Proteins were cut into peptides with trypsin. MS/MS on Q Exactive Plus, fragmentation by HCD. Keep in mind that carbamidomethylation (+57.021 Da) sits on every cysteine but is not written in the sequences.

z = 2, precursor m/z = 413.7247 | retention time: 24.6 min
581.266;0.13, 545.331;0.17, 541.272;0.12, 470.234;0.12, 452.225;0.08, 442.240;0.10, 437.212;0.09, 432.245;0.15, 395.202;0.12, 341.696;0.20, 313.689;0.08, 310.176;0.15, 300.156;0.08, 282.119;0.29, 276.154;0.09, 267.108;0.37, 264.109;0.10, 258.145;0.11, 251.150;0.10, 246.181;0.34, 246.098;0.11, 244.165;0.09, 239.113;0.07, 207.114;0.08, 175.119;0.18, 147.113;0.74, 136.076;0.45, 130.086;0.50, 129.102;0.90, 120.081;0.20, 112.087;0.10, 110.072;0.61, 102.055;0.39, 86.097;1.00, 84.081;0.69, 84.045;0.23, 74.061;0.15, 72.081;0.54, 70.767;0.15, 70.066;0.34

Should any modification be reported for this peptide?
No modifications to list.

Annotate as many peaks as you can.
86.097 -> imm L/I, 129.102 -> y1-H2O, 147.113 -> y1, 84.081 -> imm K-NH3, 110.072 -> imm H, 72.081 -> imm V, 130.086 -> y1-NH3, 102.055 -> imm E, 246.181 -> y2, 282.119 -> b3, 84.045 -> imm E-H2O, 341.696 -> y6++, 545.331 -> y5, 432.245 -> y4, 581.266 -> b6, 395.202 -> b4, 264.109 -> b3-H2O, 251.150 -> internal-HL, 437.212 -> internal-HLGE, 300.156 -> internal-LGE, 452.225 -> b5

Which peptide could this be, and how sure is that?
GSHLGEVK
Est. probability: 99%
Alternatives: -

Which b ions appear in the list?
b3, b4, b5 and b6.

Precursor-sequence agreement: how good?
theoretical_mz=413.7245; error=+0.5 ppm.

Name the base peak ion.
Peak m/z 86.097 -> imm L/I: the immonium ion of leucine or isoleucine.